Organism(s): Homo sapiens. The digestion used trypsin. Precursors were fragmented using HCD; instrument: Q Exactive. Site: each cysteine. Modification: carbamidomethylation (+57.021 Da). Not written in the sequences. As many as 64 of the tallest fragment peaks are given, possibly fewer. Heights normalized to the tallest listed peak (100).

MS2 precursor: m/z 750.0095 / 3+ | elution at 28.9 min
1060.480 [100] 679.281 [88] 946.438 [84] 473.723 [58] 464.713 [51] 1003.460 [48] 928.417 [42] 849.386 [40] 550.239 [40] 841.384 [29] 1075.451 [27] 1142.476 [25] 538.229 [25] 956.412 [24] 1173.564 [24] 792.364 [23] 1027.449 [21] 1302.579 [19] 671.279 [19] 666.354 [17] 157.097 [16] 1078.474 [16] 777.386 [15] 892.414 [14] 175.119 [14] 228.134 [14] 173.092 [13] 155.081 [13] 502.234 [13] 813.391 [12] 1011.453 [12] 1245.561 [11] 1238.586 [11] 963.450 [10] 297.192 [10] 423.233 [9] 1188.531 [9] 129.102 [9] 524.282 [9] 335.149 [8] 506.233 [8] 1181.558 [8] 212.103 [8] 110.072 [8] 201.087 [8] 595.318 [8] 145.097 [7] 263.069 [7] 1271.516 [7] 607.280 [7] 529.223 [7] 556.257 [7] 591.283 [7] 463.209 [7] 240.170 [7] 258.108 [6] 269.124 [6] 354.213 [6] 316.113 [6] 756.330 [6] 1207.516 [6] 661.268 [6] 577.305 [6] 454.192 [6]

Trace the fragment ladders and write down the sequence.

The precursor sits at m/z 750.0095 with charge 3+, so the neutral mass is 2247.007 Da.

The y-ion series, read from the C-terminus, with a start of 19.018 (water plus a proton):
y1 175.119: +156.101 = R
y2 335.149: +160.030 = C(+57.02)
y3 463.209: +128.060 = Q
y4 550.239: +87.030 = S
y5 679.281: +129.042 = E
y6 792.364: +113.083 = L/I
y7 849.386: +57.022 = G
y8 946.438: +97.052 = P
y9 1003.460: +57.022 = G
y10 1060.480: +57.020 = G
y11 1173.564: +113.084 = L/I
Beyond the last y ion, up to the whole peptide (MH+): 1074.45 = a stretch that the mass alone does not identify

b ions read from the N-terminal end; the starting point is a proton (1.007):
b2 173.092: +172.085 = a gap consistent with A + T
b4 423.233: +250.141 = a gap consistent with H + L/I
b5 524.282: +101.049 = T
b6 595.318: +71.036 = A
b7 666.354: +71.036 = A
b8 813.391: +147.037 = M(+15.99)
b9 928.417: +115.026 = D
b10 1075.451: +147.034 = M(+15.99)
b11 1188.531: +113.080 = L/I
b12 1245.561: +57.030 = G
b13 1302.579: +57.018 = G

Putting the steps together: <172.085><250.141>TAAM(ox)DM(ox)LGGPGLESQCR. This is not a full sequence. Each L may be isoleucine.

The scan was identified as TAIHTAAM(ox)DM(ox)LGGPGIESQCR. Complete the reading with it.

The gap of 172.085 is TA, calculated 172.085.
The gap of 250.141 is IH, calculated 250.143.
The peptide's calculated mass is 2247.008 Da.

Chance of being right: 99%
Annotation:
110.072,H immonium
145.097,a2
155.081,b2-18
173.092,b2
175.119,y1
212.103,internal GGP
228.134,internal LGG
263.069,internal M(ox)D
269.124,internal GGPG
335.149,y2
423.233,b4
463.209,y3
464.713,b9^2
473.723,y8^2
502.234,y9^2
524.282,b5
529.223,b10-18^2
538.229,b10^2
550.239,y4
577.305,b6-18
595.318,b6
661.268,y5-18
666.354,b7
679.281,y5
792.364,y6
813.391,b8
849.386,y7
928.417,b9
946.438,y8
1003.460,y9
1011.453,b10-64
1060.480,y10
1075.451,b10
1173.564,y11
1181.558,b12-64
1188.531,b11
1238.586,b13-64
1245.561,b12
1302.579,b13